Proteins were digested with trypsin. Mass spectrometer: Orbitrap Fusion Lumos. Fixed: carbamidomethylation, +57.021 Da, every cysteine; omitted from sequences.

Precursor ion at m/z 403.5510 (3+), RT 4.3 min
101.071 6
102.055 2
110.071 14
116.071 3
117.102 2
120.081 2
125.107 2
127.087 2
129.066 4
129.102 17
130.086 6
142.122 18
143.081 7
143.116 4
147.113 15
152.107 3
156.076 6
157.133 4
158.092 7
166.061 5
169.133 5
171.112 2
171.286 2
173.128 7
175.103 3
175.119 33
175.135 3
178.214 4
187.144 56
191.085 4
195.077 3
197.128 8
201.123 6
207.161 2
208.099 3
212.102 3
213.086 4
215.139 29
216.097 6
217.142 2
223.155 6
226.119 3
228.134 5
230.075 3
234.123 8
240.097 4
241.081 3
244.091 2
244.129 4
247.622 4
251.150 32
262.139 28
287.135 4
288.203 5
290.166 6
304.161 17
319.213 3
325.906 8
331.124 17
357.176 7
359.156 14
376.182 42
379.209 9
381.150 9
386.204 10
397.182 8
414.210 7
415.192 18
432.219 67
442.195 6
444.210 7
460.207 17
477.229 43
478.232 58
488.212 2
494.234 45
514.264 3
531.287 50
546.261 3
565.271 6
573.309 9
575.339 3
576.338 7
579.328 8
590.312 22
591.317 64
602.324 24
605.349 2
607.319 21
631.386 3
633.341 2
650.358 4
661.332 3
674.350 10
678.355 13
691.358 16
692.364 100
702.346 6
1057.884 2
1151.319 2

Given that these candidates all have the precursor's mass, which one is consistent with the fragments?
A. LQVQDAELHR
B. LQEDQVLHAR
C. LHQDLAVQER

Choice C (LHQDLAVQER). The number of matched b and y ions is 1 for A, 1 for B and 11 for C.

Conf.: high
Interpreted peaks:
- immonium Q, 101.07
- immonium E, 102.06
- immonium H, 110.07
- y1-NH3, 158.09
- y1, 175.12
- y3-NH3++, 208.10
- a2, 223.16
- b4++, 247.62
- b2, 251.15
- y2-NH3, 287.14
- y2, 304.16
- int QDL, 357.18
- b3, 379.21
- int HQD, 381.15
- y3-H2O, 414.21
- y3-NH3, 415.19
- y3, 432.22
- b4, 494.23
- y4-NH3, 514.26
- y4, 531.29
- a5, 579.33
- y5, 602.32
- b5, 607.32
- a6, 650.36
- b6-NH3, 661.33
- b6, 678.36